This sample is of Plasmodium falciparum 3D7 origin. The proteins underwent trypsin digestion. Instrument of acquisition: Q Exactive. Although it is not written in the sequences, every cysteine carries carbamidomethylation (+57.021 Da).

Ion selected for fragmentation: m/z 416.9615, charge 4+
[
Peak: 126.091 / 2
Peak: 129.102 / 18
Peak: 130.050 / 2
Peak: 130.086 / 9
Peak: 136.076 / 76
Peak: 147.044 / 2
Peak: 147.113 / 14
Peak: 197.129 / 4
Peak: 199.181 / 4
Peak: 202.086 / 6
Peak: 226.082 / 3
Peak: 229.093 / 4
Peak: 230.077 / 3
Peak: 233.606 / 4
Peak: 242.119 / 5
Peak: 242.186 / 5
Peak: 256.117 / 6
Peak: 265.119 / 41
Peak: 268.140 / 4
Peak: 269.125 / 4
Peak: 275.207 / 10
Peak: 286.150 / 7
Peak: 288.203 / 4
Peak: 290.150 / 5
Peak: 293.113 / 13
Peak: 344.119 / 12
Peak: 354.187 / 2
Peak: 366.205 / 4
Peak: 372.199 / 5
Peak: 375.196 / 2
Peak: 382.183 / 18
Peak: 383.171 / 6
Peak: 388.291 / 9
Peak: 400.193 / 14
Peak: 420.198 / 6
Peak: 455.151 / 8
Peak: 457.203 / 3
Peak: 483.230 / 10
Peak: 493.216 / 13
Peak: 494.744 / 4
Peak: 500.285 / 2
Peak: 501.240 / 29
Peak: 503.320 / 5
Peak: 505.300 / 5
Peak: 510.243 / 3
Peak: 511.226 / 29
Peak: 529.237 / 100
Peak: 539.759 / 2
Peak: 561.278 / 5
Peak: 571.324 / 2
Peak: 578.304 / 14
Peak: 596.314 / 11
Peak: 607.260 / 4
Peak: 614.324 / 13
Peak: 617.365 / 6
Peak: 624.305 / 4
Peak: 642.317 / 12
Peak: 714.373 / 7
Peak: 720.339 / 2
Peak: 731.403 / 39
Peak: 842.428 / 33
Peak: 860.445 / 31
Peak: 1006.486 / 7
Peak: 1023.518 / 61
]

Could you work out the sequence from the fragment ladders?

For the precursor at m/z 416.9615 in charge state 4+, the neutral mass is 1663.817 Da.

We read the y series from the C-terminus, starting from water plus a proton (19.018):
y1 147.113: +128.095 = K
y2 275.207: +128.094 = K
y3 388.291: +113.084 = L/I
y4 503.320: +115.029 = D
y5 617.365: +114.045 = N
y6 731.403: +114.038 = N
y7 860.445: +129.042 = E
y8 1023.518: +163.073 = Y
Last y ion to MH+: 641.31 = a gap (residues unknown)

The b series goes from the N-terminus, and its starting value is a proton (1.007):
b2 286.150: +285.143 = perhaps E + R, or V + W (order unknown)
b3 400.193: +114.043 = N
b4 529.237: +129.044 = E
b5 642.317: +113.080 = L/I

Partial sequence: <gap 285.143>NELYENNDLKK. I and L are not distinguished.

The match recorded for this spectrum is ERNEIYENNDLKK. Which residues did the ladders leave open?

285.143 Da is ER, whose residues add up to 285.144.
Total: 1663.817 Da calculated, 1663.817 Da from the precursor.

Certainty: almost certain, 99%
Assigned peaks: b_4 at 529.237 | Y immonium at 136.076 | y_8 at 1023.518 | b_4++ at 265.119 | y_6 at 731.403 | y_7-H2O at 842.428 | y_7 at 860.445 | b_4-H2O at 511.226 | a_4 at 501.240 | y_1-H2O at 129.102 | b_3-H2O at 382.183 | b_3 at 400.193 | y_1 at 147.113 | a_5 at 614.324 | YE internal at 293.113 | b_5 at 642.317 | NND internal at 344.119 | y_2 at 275.207 | y_3 at 388.291 | y_1-NH3 at 130.086 | y_6-NH3 at 714.373 | y_8-NH3 at 1006.486 | b_2 at 286.150 | b_4-H2O++ at 256.117 | y_5 at 617.365 | b_3-NH3 at 383.171 | a_3 at 372.199 | y_4 at 503.320 | LK internal at 242.186 | b_2-NH3 at 269.125 | b_2-H2O at 268.140 | y_6++ at 366.205 | b_5-H2O at 624.305 | NN internal at 229.093 | ND internal at 230.077 | NNDL internal at 457.203